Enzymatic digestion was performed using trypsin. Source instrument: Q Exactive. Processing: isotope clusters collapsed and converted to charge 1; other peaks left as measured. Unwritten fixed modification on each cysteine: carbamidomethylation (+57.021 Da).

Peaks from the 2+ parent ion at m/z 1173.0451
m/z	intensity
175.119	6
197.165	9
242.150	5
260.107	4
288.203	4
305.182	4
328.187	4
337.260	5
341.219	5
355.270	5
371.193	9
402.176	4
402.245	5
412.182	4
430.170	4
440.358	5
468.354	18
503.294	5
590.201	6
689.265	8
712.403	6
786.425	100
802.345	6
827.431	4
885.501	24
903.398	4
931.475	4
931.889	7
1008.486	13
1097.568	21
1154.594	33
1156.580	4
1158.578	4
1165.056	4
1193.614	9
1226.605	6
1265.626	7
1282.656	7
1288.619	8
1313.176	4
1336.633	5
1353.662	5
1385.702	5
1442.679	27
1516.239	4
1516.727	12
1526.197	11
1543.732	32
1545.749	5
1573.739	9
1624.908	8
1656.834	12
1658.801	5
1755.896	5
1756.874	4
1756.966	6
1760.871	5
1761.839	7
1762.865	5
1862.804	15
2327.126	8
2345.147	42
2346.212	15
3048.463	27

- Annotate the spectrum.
  175.119: y1
288.203: y2
402.245: y3
503.294: y4
786.425: y6
885.501: y7
1097.568: y9
1154.594: y10
1282.656: y11
1442.679: y12
1543.732: y13
1656.834: y14
1755.896: y15
430.170: b4
590.201: b5
689.265: b6
802.345: b7
903.398: b8
1265.626: y11-NH3
402.176: a4
260.107: internal CV

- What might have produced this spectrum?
  1. DAGWCVLTCQGPDVPWTNLR (confidence 99%)